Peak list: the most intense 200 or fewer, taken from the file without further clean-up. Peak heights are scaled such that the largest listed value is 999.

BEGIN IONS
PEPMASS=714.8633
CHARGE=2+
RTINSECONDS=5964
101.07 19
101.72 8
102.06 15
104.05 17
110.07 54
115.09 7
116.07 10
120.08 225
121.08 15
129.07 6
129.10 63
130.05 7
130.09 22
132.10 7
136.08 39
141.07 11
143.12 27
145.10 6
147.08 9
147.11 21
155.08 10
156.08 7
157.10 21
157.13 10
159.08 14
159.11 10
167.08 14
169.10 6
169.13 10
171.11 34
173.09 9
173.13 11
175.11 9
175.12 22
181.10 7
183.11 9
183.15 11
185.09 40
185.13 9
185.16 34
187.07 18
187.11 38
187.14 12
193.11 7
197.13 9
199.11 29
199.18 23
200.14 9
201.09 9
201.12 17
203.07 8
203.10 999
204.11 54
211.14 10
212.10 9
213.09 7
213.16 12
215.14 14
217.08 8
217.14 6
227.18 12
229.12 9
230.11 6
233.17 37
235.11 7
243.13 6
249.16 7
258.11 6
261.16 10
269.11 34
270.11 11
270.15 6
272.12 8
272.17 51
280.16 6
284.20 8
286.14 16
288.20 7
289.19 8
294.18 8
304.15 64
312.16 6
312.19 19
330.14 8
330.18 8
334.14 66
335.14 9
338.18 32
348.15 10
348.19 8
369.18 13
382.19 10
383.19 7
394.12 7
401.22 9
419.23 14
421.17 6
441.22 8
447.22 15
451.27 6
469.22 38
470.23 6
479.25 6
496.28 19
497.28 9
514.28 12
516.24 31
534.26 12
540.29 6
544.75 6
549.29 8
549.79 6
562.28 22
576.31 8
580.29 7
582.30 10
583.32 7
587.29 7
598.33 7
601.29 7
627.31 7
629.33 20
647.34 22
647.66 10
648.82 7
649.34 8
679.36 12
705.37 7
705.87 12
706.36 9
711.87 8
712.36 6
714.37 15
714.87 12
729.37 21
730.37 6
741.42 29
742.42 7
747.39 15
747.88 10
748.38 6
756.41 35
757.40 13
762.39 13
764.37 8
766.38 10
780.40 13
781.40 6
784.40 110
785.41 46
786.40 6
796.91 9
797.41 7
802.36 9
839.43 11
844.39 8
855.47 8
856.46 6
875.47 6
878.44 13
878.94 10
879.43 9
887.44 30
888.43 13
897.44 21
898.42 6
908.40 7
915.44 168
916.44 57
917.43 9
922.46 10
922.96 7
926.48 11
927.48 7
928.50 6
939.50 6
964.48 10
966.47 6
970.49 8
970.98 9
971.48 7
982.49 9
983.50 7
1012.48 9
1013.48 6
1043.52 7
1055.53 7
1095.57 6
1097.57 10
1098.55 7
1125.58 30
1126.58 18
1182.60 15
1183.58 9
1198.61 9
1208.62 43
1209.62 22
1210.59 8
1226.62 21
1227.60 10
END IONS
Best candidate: ADFISLHMPLTPS, 0.99
Mods: none | Formula: C65H101N15O19S | Precursor error: +0.1 ppm | Bonds covered: 9 of 12 | Protein's organism: Marchantia polymorpha | Termini: one end was not made by the enzyme
Fragment assignments: 104.05 is imm. M; 110.07 is imm. H; 120.08 is imm. F; 121.08 is imm. F iso1; 159.08 is a2; 171.11 is TP-CO internal; 173.13 is IS-CO internal; 181.10 is TP-H2O internal; 183.11 is IS-H2O internal; 183.15 is PL-CO internal; 185.09 is y2-H2O; 187.07 is b2; 187.14 is LT-CO internal; 197.13 is LT-H2O internal; 199.11 is TP internal; 201.12 is IS internal; 203.10 is y2; 204.11 is y2 iso1; 211.14 is PL internal; 215.14 is LT internal; 233.17 is FI-CO internal; 261.16 is FI internal; 269.11 is HM internal; 270.11 is HM internal iso1; 286.14 is y3-H2O; 294.18 is PLT-H2O internal; 304.15 is y3; 312.19 is PLT internal; 330.18 is FIS-H2O internal; 334.14 is b3; 335.14 is b3 iso1; 338.18 is SLH internal; 348.19 is FIS internal; 382.19 is LHM internal; 419.23 is a4; 447.22 is b4; 451.27 is ISLH internal; 469.22 is SLHM internal; 470.23 is SLHM internal iso1; 496.28 is y5-H2O; 514.28 is y5; 516.24 is b5-H2O; 534.26 is b5; 629.33 is b6-H2O; 647.34 is b6; 705.87 is precursor-H2O^2; 706.36 is precursor-NH3^2; 756.41 is a7; 757.40 is a7 iso1; 766.38 is b7-H2O; 784.40 is b7; 785.41 is b7 iso1; 887.44 is a8; 897.44 is b8-H2O; 915.44 is b8; 916.44 is b8 iso1; 1125.58 is b10; 1126.58 is b10 iso1; 1208.62 is b11-H2O; 1209.62 is b11-H2O iso1; 1226.62 is b11

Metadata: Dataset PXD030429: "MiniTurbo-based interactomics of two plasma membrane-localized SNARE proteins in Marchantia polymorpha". Sample: Marchantia polymorpha. The protease used was trypsin. Instrument: Q Exactive, HCD.